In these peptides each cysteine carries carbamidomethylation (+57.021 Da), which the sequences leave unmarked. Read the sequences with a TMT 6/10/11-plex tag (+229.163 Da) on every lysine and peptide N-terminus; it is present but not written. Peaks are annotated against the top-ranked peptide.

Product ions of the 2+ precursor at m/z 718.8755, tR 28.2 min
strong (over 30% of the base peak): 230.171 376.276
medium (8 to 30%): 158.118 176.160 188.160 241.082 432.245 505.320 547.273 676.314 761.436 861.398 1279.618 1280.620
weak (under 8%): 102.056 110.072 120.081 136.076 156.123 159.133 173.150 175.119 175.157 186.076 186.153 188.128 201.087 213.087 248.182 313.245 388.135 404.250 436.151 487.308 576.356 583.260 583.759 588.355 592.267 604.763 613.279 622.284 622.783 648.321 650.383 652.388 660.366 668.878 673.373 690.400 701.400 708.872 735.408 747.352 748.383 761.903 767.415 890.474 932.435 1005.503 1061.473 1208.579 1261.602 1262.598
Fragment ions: y1 = 376.276, y2 = 505.320, y3 = 576.356, y4 = 690.400, y5 = 761.436, y6 = 890.474, y7 = 1005.503, b1 = 432.245, b2 = 547.273, b3 = 676.314, b4 = 747.352, b5 = 861.398, b6 = 932.435, b7 = 1061.473, y2-H2O = 487.308, y4-NH3 = 673.373, a1 = 404.250, a3 = 648.321, Imm-E = 102.056, intact tag = 230.171
Top hit: W(ox)DEANAEK
Match probability: 90%
Modifications: oxidation on W1 | Error: +1.1 ppm | Intensity explained: 57% | Bonds covered: 7 of 7 | Measured neutral mass: 1435.736 Da | Order not shown by the fragments: none

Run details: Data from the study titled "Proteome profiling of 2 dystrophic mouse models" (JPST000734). Organism of origin: Mus musculus. Muscle cryosections lysed in SDS, filter-aided digestion with trypsin, TMT10plex labelling, IPG-IEF pH 3.7-4.9 peptide fractionation; nanoLC C18 with DMSO/formic acid gradient, Q Exactive data-dependent top-5 HCD. Sample conditions: strain: C57BL/6 background; material: tibialis anterior muscle; health: mixed: healthy and Duchenne muscular dystrophy models; multiplexed genotypes: wild type, mdx, mdx52 (3 mice each); fraction: IEF fraction 25. Peptides were generated by digestion with trypsin. How were the spectra acquired? On Q Exactive, using HCD.